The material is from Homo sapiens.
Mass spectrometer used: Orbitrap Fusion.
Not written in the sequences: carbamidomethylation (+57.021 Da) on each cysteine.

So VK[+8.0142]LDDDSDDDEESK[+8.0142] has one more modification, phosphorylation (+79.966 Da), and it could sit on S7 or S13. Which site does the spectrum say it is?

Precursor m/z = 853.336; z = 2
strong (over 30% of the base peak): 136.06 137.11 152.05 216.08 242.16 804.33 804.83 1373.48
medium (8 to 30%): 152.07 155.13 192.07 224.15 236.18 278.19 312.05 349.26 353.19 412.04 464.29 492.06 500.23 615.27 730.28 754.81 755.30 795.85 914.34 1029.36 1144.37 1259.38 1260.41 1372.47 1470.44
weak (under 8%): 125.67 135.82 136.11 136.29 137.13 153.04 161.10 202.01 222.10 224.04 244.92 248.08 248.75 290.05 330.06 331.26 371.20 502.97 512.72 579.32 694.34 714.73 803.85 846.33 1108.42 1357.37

The site is S7: VK[+8.0142]LDDDS[+79.9663]DDDEESK[+8.0142]. The signal assigned to y_2 at 242.16, y_4 at 500.23 and y_6 at 730.28 is compatible with S7 and not with S13.

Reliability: 99%
Fragment matches: 137.11 -> y_1-H2O, 155.13 -> y_1, 224.15 -> y_2-H2O, 236.18 -> b_2, 242.16 -> y_2, 331.26 -> b_3-H2O, 349.26 -> b_3, 353.19 -> y_3-H2O, 371.20 -> y_3, 464.29 -> b_4, 500.23 -> y_4, 579.32 -> b_5, 615.27 -> y_5, 694.34 -> b_6, 730.28 -> y_6, 754.81 -> y_13-H3PO4 2+, 755.30 -> y_13-H3PO4 2+ isotope, 804.33 -> p-H3PO4 2+, 804.83 -> p-H3PO4 2+ isotope, 914.34 -> y_8-H3PO4, 1029.36 -> y_9-H3PO4, 1108.42 -> b_10-H3PO4, 1144.37 -> y_10-H3PO4, 1259.38 -> y_11-H3PO4, 1260.41 -> y_11-H3PO4 isotope, 1357.37 -> y_11, 1372.47 -> y_12-H3PO4, 1470.44 -> y_12